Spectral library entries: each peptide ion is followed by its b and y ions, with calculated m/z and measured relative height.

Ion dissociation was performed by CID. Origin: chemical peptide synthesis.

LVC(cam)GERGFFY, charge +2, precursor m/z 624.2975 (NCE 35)
mz=182.081 int=7 <y1>
mz=213.160 int=11 <b2>
mz=329.150 int=38 <y2>
mz=345.174 int=2 <y5++>
mz=358.181 int=1 <b6++>
mz=373.190 int=11 <b3>
mz=430.212 int=2 <b4>
mz=438.206 int=1 <y7++>
mz=460.226 int=6 <b8++>
mz=518.221 int=100 <y8++>
mz=533.761 int=96 <b9++>
mz=559.254 int=3 <b5>
mz=567.755 int=9 <y9++>
mz=689.341 int=6 <y5>
mz=715.356 int=9 <b6>
mz=772.377 int=4 <b7>
mz=818.383 int=3 <y6>
mz=875.405 int=31 <y7>
mz=919.445 int=59 <b8>
mz=1035.435 int=64 <y8>
mz=1066.514 int=28 <b9>
mz=1134.504 int=1 <y9>

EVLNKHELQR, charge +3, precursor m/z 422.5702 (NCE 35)
mz=152.092 int=1 <y2++>
mz=175.119 int=8 <y1>
mz=208.634 int=1 <y3++>
mz=229.118 int=9 <b2>
mz=273.156 int=3 <y4++>
mz=303.178 int=9 <y2>
mz=341.685 int=21 <y5++>
mz=342.202 int=21 <b3>
mz=361.203 int=3 <b6++>
mz=405.733 int=23 <y6++>
mz=416.262 int=7 <y3>
mz=456.245 int=1 <b4>
mz=462.754 int=42 <y7++>
mz=482.267 int=4 <b8++>
mz=519.296 int=100 <y8++>
mz=545.304 int=39 <y4>
mz=546.296 int=11 <b9++>
mz=568.830 int=4 <y9++>
mz=584.340 int=2 <b5>
mz=682.363 int=8 <y5>
mz=721.399 int=1 <b6>
mz=810.458 int=1 <y6>
mz=850.442 int=1 <b7>

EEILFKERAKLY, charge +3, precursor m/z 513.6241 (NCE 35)
mz=182.081 int=11 <y1>
mz=212.134 int=1 <y3++>
mz=259.092 int=3 <b2>
mz=295.165 int=9 <y2>
mz=372.177 int=1 <b3>
mz=380.716 int=1 <b6++>
mz=390.224 int=19 <y6++>
mz=423.260 int=5 <y3>
mz=454.272 int=50 <y7++>
mz=485.261 int=14 <b4>
mz=494.297 int=12 <y4>
mz=523.287 int=1 <b8++>
mz=527.806 int=97 <y8++>
mz=558.806 int=1 <b9++>
mz=584.348 int=100 <y9++>
mz=622.854 int=2 <b10++>
mz=632.329 int=3 <b5>
mz=640.890 int=39 <y10++>
mz=650.398 int=2 <y5>
mz=679.396 int=62 <b11++>
mz=705.411 int=2 <y11++>
mz=760.424 int=3 <b6>
mz=779.441 int=4 <y6>
mz=889.467 int=1 <b7>
mz=907.536 int=1 <y7>
mz=1045.568 int=1 <b8>
mz=1054.604 int=1 <y8>
mz=1116.605 int=1 <b9>
mz=1167.688 int=1 <y9>

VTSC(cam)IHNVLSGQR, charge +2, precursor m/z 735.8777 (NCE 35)
mz=288.155 int=1 <b3>
mz=303.178 int=1 <y2>
mz=330.195 int=1 <y6++>
mz=360.199 int=9 <y3>
mz=387.217 int=1 <y7++>
mz=447.231 int=37 <y4>
mz=448.186 int=9 <b4>
mz=455.746 int=13 <y8++>
mz=456.224 int=13 <b8++>
mz=512.288 int=4 <y9++>
mz=556.282 int=1 <b10++>
mz=560.315 int=46 <y5>
mz=561.270 int=14 <b5>
mz=584.793 int=1 <b11++>
mz=592.304 int=23 <y10++>
mz=635.820 int=100 <y11++>
mz=648.822 int=4 <b12++>
mz=659.383 int=26 <y6>
mz=686.344 int=30 <y12++>
mz=698.329 int=34 <b6>
mz=773.426 int=68 <y7>
mz=812.372 int=17 <b7>
mz=910.485 int=97 <y8>
mz=911.440 int=65 <b8>
mz=1023.569 int=19 <y9>
mz=1024.524 int=36 <b9>
mz=1111.556 int=7 <b10>
mz=1168.578 int=2 <b11>
mz=1183.600 int=5 <y10>
mz=1270.632 int=6 <y11>
mz=1296.636 int=9 <b12>
mz=1371.680 int=1 <y12>

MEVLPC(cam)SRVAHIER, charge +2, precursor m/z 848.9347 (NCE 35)
mz=261.090 int=12 <b2>
mz=304.162 int=2 <y2>
mz=360.159 int=23 <b3>
mz=417.246 int=3 <y3>
mz=440.759 int=2 <y7++>
mz=473.243 int=3 <b4>
mz=484.275 int=5 <y8++>
mz=487.233 int=1 <b8++>
mz=536.768 int=1 <b9++>
mz=554.305 int=8 <y4>
mz=564.291 int=1 <y9++>
mz=570.296 int=1 <b5>
mz=572.286 int=1 <b10++>
mz=612.817 int=11 <y10++>
mz=625.342 int=11 <y5>
mz=640.816 int=10 <b11++>
mz=669.359 int=9 <y11++>
mz=697.358 int=6 <b12++>
mz=718.893 int=100 <y12++>
mz=724.410 int=14 <y6>
mz=730.326 int=1 <b6>
mz=761.879 int=9 <b13++>
mz=783.414 int=3 <y13++>
mz=817.358 int=33 <b7>
mz=880.511 int=1 <y7>
mz=967.543 int=1 <y8>
mz=973.459 int=5 <b8>
mz=1072.528 int=4 <b9>
mz=1127.574 int=1 <y9>
mz=1143.565 int=10 <b10>
mz=1224.627 int=4 <y10>
mz=1280.624 int=8 <b11>
mz=1337.711 int=1 <y11>
mz=1393.708 int=5 <b12>
mz=1436.779 int=1 <y12>
mz=1522.750 int=31 <b13>

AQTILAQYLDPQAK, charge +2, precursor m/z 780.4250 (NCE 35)
mz=218.150 int=1 <y2>
mz=301.151 int=4 <b3>
mz=346.208 int=1 <y3>
mz=414.235 int=5 <b4>
mz=443.261 int=88 <y4>
mz=481.751 int=1 <y8++>
mz=517.269 int=1 <y9++>
mz=527.319 int=13 <b5>
mz=558.288 int=100 <y5>
mz=573.811 int=1 <y10++>
mz=598.356 int=14 <b6>
mz=630.353 int=2 <y11++>
mz=671.372 int=33 <y6>
mz=680.877 int=7 <y12++>
mz=726.414 int=19 <b7>
mz=834.436 int=45 <y7>
mz=889.478 int=18 <b8>
mz=962.494 int=35 <y8>
mz=1002.562 int=63 <b9>
mz=1033.531 int=58 <y9>
mz=1117.589 int=81 <b10>
mz=1146.615 int=42 <y10>
mz=1214.642 int=1 <b11>
mz=1259.699 int=10 <y11>
mz=1342.700 int=7 <b12>
mz=1360.747 int=12 <y12>
mz=1413.737 int=16 <b13>

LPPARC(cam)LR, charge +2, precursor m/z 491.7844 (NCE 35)
mz=175.119 int=21 <y1>
mz=211.144 int=13 <b2>
mz=268.171 int=1 <b5++>
mz=288.203 int=7 <y2>
mz=302.671 int=2 <y4++>
mz=308.197 int=2 <b3>
mz=338.190 int=3 <y5++>
mz=348.187 int=3 <b6++>
mz=379.234 int=4 <b4>
mz=386.716 int=44 <y6++>
mz=404.729 int=4 <b7++>
mz=435.242 int=100 <y7++>
mz=448.234 int=27 <y3>
mz=535.335 int=8 <b5>
mz=604.335 int=4 <y4>
mz=675.372 int=8 <y5>
mz=695.366 int=7 <b6>
mz=772.425 int=42 <y6>
mz=808.450 int=27 <b7>
mz=869.477 int=4 <y7>